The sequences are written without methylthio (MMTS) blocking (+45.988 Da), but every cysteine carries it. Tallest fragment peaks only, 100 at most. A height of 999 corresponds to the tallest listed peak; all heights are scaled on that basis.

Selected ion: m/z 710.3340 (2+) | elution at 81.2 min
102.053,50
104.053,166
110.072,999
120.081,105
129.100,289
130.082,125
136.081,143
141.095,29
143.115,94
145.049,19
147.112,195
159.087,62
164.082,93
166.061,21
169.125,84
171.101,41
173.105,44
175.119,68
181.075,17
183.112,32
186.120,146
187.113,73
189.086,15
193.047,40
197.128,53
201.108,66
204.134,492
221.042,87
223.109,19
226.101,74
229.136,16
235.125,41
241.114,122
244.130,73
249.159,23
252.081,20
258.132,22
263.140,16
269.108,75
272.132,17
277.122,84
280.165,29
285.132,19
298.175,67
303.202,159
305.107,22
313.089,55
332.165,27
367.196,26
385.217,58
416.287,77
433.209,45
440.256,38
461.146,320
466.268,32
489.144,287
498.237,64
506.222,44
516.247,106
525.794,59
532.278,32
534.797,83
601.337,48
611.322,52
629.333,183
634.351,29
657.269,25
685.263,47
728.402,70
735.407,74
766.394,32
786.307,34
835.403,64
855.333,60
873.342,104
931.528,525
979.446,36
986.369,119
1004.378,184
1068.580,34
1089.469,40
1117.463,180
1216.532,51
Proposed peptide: ACMHPVTSMLVGK (confidence 0.99)
Monoisotopic mass: 1418.6543 Da
Precursor error: -0.6 ppm
Explained intensity: 66%
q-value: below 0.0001
Residues whose order the peaks leave open: A1-C2, P5-V6
Fragment ions:
147.112 → y1
204.134 → y2
303.202 → y3
416.287 → y4
634.351 → y6
735.407 → y7
931.528 → y9
466.268 → y9 2+
1068.580 → y10
534.797 → y10 2+
221.042 → b2
489.144 → b4
685.263 → b6
786.307 → b7
873.342 → b8
1004.378 → b9
1117.463 → b10
1216.532 → b11
525.794 → y10-H2O 2+
855.333 → b8-H2O
986.369 → b9-H2O
193.047 → a2
461.146 → a4
657.269 → a6
1089.469 → a10
189.086 → TS internal
197.128 → PV internal
241.114 → MH-CO internal
269.108 → MH internal
280.165 → PVT-H2O internal
298.175 → PVT internal
332.165 → SML internal
433.209 → TSML internal
516.247 → PVTSM internal
629.333 → PVTSML internal
104.053 → immonium M
110.072 → immonium H

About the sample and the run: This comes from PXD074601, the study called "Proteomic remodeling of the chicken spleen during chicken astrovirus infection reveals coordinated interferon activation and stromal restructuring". Species of origin: Gallus gallus. Sample conditions: strain: specific-pathogen-free White Leghorn; material: spleen; time: 4 days post-infection. Digest: trypsin. Instrument of acquisition: Q Exactive.